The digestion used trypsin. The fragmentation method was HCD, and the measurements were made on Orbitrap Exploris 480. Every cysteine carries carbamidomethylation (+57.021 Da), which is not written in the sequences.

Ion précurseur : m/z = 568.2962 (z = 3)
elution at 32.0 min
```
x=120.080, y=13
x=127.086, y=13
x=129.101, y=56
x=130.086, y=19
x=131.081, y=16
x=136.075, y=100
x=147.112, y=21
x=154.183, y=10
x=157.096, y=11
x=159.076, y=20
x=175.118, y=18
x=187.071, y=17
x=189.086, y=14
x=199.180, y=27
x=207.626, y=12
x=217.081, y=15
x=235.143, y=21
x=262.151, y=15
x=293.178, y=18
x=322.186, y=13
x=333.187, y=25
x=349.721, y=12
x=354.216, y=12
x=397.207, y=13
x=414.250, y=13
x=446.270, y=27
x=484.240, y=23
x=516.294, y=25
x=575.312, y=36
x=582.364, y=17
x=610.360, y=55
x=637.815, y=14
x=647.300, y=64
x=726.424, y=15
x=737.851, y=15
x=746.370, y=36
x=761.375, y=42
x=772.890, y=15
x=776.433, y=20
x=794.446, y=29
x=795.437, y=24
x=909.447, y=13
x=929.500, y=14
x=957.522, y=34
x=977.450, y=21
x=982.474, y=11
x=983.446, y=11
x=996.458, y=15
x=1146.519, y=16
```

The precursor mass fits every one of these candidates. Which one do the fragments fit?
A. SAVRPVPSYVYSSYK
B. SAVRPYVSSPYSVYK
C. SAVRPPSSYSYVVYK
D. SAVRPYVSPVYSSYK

A.

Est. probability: 99%
Explained peaks: 129.101 -> y1-H2O, 130.086 -> y1-NH3, 131.081 -> a2, 136.075 -> imm Y, 147.112 -> y1, 159.076 -> b2, 207.626 -> b4^2+, 354.216 -> b7^2+, 397.207 -> y3, 414.250 -> b4, 484.240 -> y4, 610.360 -> b6, 647.300 -> y5, 746.370 -> y6, 776.433 -> b8-H2O, 794.446 -> b8, 909.447 -> y7, 957.522 -> b9, 996.458 -> y8